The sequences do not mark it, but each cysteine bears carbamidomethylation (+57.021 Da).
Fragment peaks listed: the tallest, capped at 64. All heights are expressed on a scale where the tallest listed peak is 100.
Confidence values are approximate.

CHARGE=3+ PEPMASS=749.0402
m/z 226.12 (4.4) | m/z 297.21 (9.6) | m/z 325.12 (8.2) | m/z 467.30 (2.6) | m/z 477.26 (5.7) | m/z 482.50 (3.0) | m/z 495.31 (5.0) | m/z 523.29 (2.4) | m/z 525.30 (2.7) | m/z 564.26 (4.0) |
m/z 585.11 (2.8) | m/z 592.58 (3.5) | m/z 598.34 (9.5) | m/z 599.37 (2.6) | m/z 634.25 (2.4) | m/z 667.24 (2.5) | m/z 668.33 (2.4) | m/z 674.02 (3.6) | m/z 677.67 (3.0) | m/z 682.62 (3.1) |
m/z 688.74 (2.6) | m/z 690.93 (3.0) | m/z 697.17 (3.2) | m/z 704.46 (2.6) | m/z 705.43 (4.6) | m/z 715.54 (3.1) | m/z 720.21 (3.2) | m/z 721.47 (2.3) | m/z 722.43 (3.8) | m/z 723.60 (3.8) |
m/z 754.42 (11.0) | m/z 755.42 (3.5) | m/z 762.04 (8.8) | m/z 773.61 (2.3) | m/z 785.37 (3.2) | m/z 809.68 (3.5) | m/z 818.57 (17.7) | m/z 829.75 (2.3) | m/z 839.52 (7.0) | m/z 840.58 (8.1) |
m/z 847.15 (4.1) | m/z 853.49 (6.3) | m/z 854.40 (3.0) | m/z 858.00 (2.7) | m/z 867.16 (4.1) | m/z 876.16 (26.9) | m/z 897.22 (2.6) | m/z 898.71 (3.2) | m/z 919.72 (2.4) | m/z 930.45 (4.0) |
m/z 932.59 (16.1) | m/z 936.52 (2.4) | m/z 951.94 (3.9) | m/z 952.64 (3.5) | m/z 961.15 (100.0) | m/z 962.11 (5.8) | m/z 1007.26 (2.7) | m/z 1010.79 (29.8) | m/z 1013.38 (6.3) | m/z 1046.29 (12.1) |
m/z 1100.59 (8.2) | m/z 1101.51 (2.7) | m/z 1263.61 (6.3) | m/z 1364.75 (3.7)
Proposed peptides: unassigned

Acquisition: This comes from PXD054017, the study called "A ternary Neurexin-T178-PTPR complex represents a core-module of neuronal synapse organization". The study's record names Mus musculus and Rattus norvegicus. Conditions of this sample: material: brain membrane fraction; treatment: affinity purification with anti-NRX1A; method: Orbitrap Elite, CID top10. Peptides were generated by digestion with trypsin. Expect fragment mass errors of up to 0.5 m/z.